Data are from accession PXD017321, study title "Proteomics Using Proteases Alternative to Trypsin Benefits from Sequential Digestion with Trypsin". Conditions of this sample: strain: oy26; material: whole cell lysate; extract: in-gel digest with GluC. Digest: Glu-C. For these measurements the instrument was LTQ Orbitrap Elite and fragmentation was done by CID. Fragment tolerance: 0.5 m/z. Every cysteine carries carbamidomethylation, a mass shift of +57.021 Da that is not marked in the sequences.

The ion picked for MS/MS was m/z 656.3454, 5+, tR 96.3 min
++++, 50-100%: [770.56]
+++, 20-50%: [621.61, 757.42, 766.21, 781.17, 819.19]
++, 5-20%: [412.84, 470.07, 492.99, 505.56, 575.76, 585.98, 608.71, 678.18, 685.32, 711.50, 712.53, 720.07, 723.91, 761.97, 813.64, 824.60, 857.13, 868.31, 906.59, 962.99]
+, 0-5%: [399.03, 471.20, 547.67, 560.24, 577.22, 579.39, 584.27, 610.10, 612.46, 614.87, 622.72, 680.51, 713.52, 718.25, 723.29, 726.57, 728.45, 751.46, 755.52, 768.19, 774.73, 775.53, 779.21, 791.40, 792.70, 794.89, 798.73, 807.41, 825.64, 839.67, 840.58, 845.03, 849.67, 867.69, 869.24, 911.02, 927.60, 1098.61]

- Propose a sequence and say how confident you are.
  SIARPSVLNATDDDIKNLLAADSHIGSKNLE
Estimated confidence: confident, 99%

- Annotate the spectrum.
  y23+++ (819.19); y21+++ (757.42); y22+++ (781.17); y12++ (621.61); b7+ (711.50); y11++ (585.98); y13++ (678.18); y17+++ (608.71); b7+ M+1 (712.53); b8+ (824.60); b6+ (612.46); y15++ (791.40); b8+ M+1 (825.64)

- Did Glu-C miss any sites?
  Zero missed sites.

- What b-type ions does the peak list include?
  b6, b7 and b8.